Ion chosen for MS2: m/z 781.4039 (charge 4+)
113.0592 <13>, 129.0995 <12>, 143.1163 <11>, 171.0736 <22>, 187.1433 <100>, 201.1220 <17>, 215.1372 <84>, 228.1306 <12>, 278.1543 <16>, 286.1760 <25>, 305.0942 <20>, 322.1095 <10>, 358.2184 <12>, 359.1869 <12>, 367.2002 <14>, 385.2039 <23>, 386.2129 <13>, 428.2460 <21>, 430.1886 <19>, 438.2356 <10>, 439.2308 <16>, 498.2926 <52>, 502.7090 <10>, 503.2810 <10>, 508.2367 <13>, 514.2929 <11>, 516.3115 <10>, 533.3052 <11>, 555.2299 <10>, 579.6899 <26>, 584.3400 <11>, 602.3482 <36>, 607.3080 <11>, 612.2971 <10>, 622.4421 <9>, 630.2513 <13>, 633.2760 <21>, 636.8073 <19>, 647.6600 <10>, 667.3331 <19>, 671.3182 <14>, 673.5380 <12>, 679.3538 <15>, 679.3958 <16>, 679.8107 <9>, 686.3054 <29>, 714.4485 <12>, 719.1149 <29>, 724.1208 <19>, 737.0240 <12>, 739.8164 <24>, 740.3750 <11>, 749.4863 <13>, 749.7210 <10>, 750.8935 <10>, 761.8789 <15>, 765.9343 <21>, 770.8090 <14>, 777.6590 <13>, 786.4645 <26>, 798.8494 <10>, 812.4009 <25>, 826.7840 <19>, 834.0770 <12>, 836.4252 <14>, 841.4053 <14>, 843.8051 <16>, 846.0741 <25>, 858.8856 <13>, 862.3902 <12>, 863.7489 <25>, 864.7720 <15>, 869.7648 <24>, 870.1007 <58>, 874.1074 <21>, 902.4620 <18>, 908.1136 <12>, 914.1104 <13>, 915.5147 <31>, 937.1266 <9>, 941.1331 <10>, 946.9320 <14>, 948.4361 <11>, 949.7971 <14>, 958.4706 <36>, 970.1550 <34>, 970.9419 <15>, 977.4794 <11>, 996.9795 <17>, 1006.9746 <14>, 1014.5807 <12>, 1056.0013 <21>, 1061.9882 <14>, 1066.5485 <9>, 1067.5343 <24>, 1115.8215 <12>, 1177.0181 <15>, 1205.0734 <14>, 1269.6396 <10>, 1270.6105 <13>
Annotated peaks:
y4	503.2810
y5 +V	602.3482
y6 2+ +I	358.2184
y7 +A	786.4645
y8 +E	915.5147
y9 +V	1014.5807
y16 2+	902.4620
y20 2+	1066.5485
y21 3+ +D	749.7210
y23 3+ +ST	812.4009
y24 3+ +T	846.0741
y25 3+ +A	869.7648
y27 3+ +TI	941.1331
y28 3+ +S	970.1550
b2 +TL	215.1372
y5-H2O	584.3400
b4-H2O	385.2039
b5-H2O	498.2926
a2	187.1433
int TIA	286.1760
y25 3+ M+1	870.1007
Proposed peptides:
#1 TLSTIATSTDAASVVHSTDLVVEAIVENLK with a potassium ion in place of a proton (+37.956 Da); the site is not settled (40%)

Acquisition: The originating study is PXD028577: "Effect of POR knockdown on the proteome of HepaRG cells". Organism(s): Homo sapiens. Sample details: strain: HepaRG; material: differentiated HepaRG cells; genotype: vector control. The digesting enzyme was trypsin. Instrument = 6550 iFunnel Q-TOF LC/MS.